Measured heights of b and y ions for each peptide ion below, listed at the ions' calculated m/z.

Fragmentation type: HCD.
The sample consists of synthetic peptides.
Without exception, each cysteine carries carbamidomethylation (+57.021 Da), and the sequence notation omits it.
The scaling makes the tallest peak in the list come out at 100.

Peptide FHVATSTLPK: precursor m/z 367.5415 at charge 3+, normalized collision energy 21
147.113 14% [y1], 179.128 6% [y3^2+], 228.124 4% [b4^2+], 229.652 9% [y4^2+], 244.166 100% [y2],
273.168 9% [y5^2+], 278.648 16% [b5^2+], 285.135 21% [b2], 357.250 36% [y3], 384.203 19% [b3],
455.240 13% [b4], 458.297 32% [y4], 545.329 28% [y5], 556.288 20% [b5], 643.320 9% [b6],
744.367 13% [b7]

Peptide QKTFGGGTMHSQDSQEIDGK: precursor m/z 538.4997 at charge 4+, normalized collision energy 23
204.134 38% [y2], 319.161 25% [y3], 345.177 12% [y6^2+], 388.693 3% [y7^2+], 389.198 3% [b8^2+],
432.245 53% [y4], 459.207 19% [b13^3+], 488.217 28% [b14^3+], 530.904 9% [b15^3+], 561.288 100% [y5],
562.298 25% [b5], 573.918 6% [b16^3+], 622.281 12% [y11^2+], 630.793 9% [b12^2+], 632.279 3% [y18^3+],
674.978 3% [y19^3+], 687.801 6% [y12^2+], 688.307 34% [b13^2+], 731.823 34% [b14^2+], 738.325 3% [y13^2+],
766.836 6% [y14^2+], 776.378 12% [y7], 795.347 12% [y15^2+], 795.852 22% [b15^2+], 823.857 16% [y16^2+],
860.373 9% [b16^2+], 891.405 6% [y8]

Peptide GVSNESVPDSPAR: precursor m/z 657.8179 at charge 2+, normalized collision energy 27
157.097 5% [b2], 244.129 2% [b3], 343.209 4% [y3], 358.172 1% [b4], 430.241 11% [y4],
487.215 6% [b5], 545.268 2% [y5], 574.247 3% [b6], 579.773 1% [y11^2+], 642.321 100% [y6],
673.315 6% [b7], 741.389 9% [y7], 828.421 19% [y8], 957.464 5% [y9], 1071.506 2% [y10],
1158.539 3% [y11]

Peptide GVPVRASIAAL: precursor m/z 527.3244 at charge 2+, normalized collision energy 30
132.102 60% [y1], 157.097 6% [b2], 203.139 72% [y2], 254.150 4% [b3], 274.176 9% [y3],
334.198 6% [b7^2+], 353.218 2% [b4], 390.740 10% [b8^2+], 426.259 28% [b9^2+], 449.279 11% [y9^2+],
461.777 7% [b10^2+], 509.319 5% [b5], 580.357 4% [b6], 667.389 13% [b7], 701.430 4% [y7],
780.473 39% [b8], 800.499 3% [y8], 851.510 100% [b9], 897.552 9% [y9], 922.547 59% [b10]

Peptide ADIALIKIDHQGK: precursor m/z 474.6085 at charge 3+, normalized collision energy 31
147.113 19% [y1], 187.071 31% [b2], 204.134 14% [y2], 235.130 2% [y4^2+], 300.155 30% [b3],
332.193 11% [y3], 349.185 2% [y6^2+], 371.193 7% [b4], 413.233 33% [y7^2+], 469.252 20% [y4],
469.775 43% [y8^2+], 484.277 3% [b5], 526.317 46% [y9^2+], 561.835 100% [y10^2+], 584.279 15% [y5],
618.377 39% [y11^2+], 675.891 26% [y12^2+], 697.363 27% [y6], 825.458 29% [y7], 938.542 10% [y8],
1051.626 2% [y9], 1122.663 1% [y10]

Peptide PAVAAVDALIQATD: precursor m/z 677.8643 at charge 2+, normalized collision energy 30
134.045 20% [y1], 169.097 39% [b2], 235.092 78% [y2], 268.166 42% [b3], 306.130 13% [y3],
339.203 32% [b4], 410.240 45% [b5], 434.188 28% [y4], 509.308 32% [b6], 624.335 24% [b7],
695.372 66% [b8], 808.456 100% [b9], 921.540 29% [b10], 1120.636 10% [b12]

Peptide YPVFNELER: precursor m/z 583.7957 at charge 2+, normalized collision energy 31
175.119 9% [y1], 261.123 19% [b2], 360.192 5% [b3], 417.246 6% [y3], 502.264 47% [y8^2+],
546.288 4% [y4], 660.331 24% [y5], 807.400 100% [y6], 906.468 68% [y7], 1003.521 21% [y8]

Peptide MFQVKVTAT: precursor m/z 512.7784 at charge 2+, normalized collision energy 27
120.066 100% [y1], 191.103 22% [y2], 279.116 45% [b2], 373.724 19% [y7^2+], 391.219 8% [y4],
407.175 35% [b3], 447.258 23% [y8^2+], 506.243 10% [b4], 519.314 31% [y5], 618.382 53% [y6],
634.338 27% [b5], 733.407 14% [b6], 746.441 87% [y7], 893.509 36% [y8], 905.491 29% [b8]

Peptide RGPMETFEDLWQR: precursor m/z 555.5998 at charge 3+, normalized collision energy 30
175.119 30% [y1], 303.178 37% [y2], 336.660 3% [b6^2+], 442.223 37% [b4], 474.716 4% [b8^2+],
489.257 97% [y3], 571.266 65% [b5], 602.341 46% [y4], 672.313 93% [b6], 681.811 2% [b11^2+],
717.368 100% [y5], 819.382 44% [b7], 846.410 90% [y6], 948.424 9% [b8], 993.479 25% [y7],
1063.451 52% [b9], 1094.526 4% [y8], 1176.535 10% [b10]

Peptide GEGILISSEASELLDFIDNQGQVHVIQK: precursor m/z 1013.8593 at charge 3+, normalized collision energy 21
244.093 7% [b3], 357.177 26% [b4], 388.255 4% [y3], 470.261 28% [b5], 575.820 2% [y10^2+],
583.345 37% [b6], 633.333 2% [y11^2+], 670.377 7% [b7], 757.409 2% [b8], 820.923 4% [y14^2+],
877.465 4% [y15^2+], 886.452 4% [b9], 934.007 4% [y16^2+], 957.489 4% [b10], 998.529 4% [y17^2+],
1042.045 11% [y18^2+], 1077.563 15% [y19^2+], 1142.084 13% [y20^2+], 1185.600 28% [y21^2+], 1229.116 100% [y22^2+],
1277.127 2% [b24^2+], 1285.658 50% [y23^2+], 1286.647 39% [b13], 1342.201 43% [y24^2+], 1399.731 2% [b14]

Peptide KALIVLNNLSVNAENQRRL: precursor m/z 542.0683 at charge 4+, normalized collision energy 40
132.102 22% [y1], 200.139 10% [b2], 288.203 4% [y2], 313.223 9% [b3], 343.706 8% [y5^2+],
408.228 2% [y6^2+], 426.307 18% [b4], 433.777 2% [b8^2+], 443.746 5% [y7^2+], 500.768 26% [y8^2+],
525.376 28% [b5], 550.302 31% [y9^2+], 593.818 100% [y10^2+], 638.460 10% [b6], 650.360 17% [y11^2+],
686.406 2% [y5], 707.381 12% [y12^2+], 752.503 6% [b7], 764.403 8% [y13^2+], 866.546 7% [b8]